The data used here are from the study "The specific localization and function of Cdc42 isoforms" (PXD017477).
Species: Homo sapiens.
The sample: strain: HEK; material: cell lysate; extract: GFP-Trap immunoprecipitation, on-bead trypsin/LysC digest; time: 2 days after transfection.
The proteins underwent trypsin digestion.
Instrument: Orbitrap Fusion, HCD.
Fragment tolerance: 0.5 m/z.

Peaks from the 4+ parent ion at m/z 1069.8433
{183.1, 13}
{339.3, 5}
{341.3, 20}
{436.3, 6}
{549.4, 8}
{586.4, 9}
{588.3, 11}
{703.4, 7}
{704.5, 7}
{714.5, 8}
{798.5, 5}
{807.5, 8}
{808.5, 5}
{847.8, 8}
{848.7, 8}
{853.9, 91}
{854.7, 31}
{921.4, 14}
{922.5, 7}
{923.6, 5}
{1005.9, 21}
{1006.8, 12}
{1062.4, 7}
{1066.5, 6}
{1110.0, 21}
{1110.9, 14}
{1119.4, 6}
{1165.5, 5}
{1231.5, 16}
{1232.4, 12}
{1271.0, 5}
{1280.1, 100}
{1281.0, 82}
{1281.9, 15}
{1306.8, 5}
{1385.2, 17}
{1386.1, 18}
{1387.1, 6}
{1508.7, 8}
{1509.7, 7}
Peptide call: LSSSFGNLDPFGTGQPLPPLQIPQQTAQHSIVLPLKKPPK
Certainty: 0.60
Other candidates: -
Observed mass: 4275.344 Da
Peak annotations: 183.1 (b2-H2O), 341.3 (y3), 807.5 (y7), 808.5 (y7 M+1), 853.9 (y23+++), 921.4 (b9), 922.5 (b9 M+1), 1005.9 (y18++), 1062.4 (y19++), 1119.4 (y31+++), 1165.5 (b11), 1231.5 (y22++), 1280.1 (y23++), 1385.2 (y25++), 1508.7 (b15), 1509.7 (b15 M+1)